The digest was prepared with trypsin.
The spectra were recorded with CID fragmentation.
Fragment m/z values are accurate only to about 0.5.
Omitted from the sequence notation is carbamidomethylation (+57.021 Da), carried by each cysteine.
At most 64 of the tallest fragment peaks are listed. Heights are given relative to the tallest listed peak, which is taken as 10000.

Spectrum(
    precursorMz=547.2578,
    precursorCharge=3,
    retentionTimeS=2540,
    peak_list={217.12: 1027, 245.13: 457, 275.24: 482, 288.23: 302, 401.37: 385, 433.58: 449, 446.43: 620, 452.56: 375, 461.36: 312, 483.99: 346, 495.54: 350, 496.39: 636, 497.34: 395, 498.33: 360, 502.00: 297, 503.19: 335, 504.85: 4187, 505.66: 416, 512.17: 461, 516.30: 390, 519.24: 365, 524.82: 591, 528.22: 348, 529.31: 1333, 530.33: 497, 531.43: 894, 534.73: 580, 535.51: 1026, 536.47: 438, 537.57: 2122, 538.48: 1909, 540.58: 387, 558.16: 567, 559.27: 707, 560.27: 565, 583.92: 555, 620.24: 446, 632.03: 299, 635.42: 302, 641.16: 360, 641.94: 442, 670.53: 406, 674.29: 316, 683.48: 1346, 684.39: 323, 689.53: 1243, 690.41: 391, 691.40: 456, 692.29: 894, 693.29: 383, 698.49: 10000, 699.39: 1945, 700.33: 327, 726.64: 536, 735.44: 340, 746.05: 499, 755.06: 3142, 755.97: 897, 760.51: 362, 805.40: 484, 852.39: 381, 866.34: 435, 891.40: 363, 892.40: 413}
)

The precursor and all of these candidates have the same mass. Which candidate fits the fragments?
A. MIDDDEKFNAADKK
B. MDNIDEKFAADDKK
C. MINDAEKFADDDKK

Answer: C

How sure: secure, 99%
Identified fragments: 217.12 [a2]; 245.13 [b2]; 275.24 [y2]; 620.24 [y5]; 683.48 [b12(2+)]; 689.53 [y12-18(2+)]; 691.40 [y6]; 698.49 [y12(2+)]; 755.06 [y13(2+)]